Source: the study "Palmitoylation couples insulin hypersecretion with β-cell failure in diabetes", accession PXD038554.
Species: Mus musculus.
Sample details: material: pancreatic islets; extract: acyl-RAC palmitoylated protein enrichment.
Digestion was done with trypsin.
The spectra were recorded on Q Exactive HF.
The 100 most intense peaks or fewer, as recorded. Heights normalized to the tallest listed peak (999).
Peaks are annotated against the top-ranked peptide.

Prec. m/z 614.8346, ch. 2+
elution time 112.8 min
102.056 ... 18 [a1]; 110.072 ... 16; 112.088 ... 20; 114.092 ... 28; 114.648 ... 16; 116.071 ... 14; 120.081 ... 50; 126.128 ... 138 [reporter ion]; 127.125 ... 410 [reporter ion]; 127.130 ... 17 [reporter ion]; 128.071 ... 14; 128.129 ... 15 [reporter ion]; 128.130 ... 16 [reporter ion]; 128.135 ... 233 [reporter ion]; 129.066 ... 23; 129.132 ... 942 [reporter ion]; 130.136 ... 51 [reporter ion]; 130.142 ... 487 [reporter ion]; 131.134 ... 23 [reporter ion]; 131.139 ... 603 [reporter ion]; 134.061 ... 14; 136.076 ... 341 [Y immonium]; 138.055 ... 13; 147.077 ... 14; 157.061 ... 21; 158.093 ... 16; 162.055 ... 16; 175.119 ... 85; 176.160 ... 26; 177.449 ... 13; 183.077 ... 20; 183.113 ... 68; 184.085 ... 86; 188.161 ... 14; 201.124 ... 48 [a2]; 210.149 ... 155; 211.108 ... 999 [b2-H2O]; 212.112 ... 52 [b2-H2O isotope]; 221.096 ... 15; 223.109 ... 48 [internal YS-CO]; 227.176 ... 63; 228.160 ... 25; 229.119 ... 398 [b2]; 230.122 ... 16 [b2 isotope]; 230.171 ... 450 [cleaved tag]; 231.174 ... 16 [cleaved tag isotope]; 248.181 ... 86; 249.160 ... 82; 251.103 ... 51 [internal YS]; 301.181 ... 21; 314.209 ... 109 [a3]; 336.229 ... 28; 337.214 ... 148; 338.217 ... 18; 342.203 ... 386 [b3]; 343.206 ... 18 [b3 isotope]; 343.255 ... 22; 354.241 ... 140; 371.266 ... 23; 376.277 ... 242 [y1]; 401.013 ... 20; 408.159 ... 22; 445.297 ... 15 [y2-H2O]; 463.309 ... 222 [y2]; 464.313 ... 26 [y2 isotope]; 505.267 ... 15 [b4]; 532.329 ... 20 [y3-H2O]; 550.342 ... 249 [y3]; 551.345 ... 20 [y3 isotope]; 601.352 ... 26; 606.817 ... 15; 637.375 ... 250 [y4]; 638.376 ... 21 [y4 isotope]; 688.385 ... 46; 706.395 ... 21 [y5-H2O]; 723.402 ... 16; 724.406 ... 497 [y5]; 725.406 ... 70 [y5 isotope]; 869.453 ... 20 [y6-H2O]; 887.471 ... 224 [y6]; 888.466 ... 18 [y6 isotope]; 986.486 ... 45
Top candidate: (ac)-SVLYSSSSK(tmt) - 99%
Modifications: acetylation on the N-terminus and a TMT 6/10/11-plex tag on K9; Molecular formula: C51[13C]4H90N11[15N]O19; Monoisotopic mass: 1227.6550 Da; Intensity explained: 83%; Backbone bonds with an ion: 7 of 8; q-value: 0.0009; From protein: Keratin, type I cytoskeletal 10 (Krt10, P02535); Protein positions: 2-10; Taxon: Mus musculus